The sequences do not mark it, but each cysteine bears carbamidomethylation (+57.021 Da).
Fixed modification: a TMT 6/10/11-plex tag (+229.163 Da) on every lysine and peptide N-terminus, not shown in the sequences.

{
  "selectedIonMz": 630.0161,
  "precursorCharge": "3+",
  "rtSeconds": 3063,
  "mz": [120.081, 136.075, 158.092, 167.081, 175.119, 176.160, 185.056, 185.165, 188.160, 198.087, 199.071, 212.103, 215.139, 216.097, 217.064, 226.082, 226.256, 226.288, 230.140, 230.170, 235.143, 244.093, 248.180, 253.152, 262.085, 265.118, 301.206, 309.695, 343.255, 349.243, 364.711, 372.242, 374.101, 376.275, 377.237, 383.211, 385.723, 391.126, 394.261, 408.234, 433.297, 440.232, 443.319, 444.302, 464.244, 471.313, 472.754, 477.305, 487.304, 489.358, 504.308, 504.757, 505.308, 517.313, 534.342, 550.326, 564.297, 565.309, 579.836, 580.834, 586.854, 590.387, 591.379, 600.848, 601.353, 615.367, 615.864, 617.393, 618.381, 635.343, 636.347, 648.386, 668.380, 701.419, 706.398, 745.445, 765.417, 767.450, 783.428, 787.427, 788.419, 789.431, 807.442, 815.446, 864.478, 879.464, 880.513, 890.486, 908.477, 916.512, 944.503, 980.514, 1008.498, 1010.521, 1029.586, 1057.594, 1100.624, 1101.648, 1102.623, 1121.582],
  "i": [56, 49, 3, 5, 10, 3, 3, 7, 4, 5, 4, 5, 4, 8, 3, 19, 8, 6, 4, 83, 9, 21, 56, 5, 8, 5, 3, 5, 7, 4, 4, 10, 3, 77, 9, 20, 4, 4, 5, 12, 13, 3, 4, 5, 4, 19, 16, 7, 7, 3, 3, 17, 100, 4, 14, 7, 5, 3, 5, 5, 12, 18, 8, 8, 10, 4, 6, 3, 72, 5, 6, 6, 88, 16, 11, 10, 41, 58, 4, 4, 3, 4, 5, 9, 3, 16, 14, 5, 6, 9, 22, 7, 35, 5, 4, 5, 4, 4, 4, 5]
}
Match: FQIM(+15.99)NEIVYEK
Confidence in the match: 0.99
Other contenders: none
Modified residues: oxidation on M4
Elemental formula: C81[13C]8H140N16[15N]2O24S
Calculated mass: 1887.0218 Da
Precursor mass error: +2.5 ppm
Share of listed intensity explained: 54%
Bond coverage: 8 of 10
Organism: Homo sapiens
Observed mass: 1887.026 Da
Order not fixed by the main ion series: Q2-I3, Y9-E10
Interpreted peaks:
120.081 → imm(F)
136.075 → imm(Y)
216.097 → internal-NE-28
226.082 → internal-NE-18
230.170 → tag ion
244.093 → internal-NE
262.085 → internal-M(+15.99)N
349.243 → a1
376.275 → y1
377.237 → b1
391.126 → internal-M(+15.99)NE
477.305 → a2
487.304 → y2-18
590.387 → a3
601.353 → b3-17
618.381 → b3
668.380 → y3
701.419 → b4-64
765.417 → b4
767.450 → y4
879.464 → b5
944.503 → b6-64
1008.498 → b6
1057.594 → b7-64
1121.582 → b7

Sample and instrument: Organism(s): Homo sapiens. The sample: strain: SaOS-2; material: osteosarcoma cells; tmt mix: MST4 overexpression and empty vector control, three replicates each. The digest was prepared with trypsin. Fragmentation by HCD; spectra measured on Orbitrap Fusion.